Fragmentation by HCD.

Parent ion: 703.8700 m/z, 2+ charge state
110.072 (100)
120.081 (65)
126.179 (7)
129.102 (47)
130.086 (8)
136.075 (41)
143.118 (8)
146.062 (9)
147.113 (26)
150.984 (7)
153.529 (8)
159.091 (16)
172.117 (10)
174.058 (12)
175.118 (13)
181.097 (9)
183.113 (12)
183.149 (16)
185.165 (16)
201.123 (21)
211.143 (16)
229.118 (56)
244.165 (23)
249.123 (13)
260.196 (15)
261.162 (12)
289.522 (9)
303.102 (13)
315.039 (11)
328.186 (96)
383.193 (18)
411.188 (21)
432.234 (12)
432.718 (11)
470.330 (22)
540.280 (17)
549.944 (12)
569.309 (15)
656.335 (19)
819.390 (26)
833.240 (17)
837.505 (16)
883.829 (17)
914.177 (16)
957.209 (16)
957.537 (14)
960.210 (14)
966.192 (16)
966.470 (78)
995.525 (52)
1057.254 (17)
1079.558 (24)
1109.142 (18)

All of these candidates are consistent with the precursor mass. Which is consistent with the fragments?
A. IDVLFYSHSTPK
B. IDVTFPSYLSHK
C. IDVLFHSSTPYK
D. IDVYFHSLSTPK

Option: A; peptide: IDVLFYSHSTPK.

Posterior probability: 99%
Identified fragments: imm H at 110.072, b3 at 328.186, y8 at 966.470, imm F at 120.081, b2 at 229.118, y1-H2O at 129.102, imm Y at 136.075, y1 at 147.113, y7 at 819.390, y9 at 1079.558, y2 at 244.165, a2 at 201.123, y6 at 656.335, y9 2+ at 540.280, y5 at 569.309, y1-NH3 at 130.086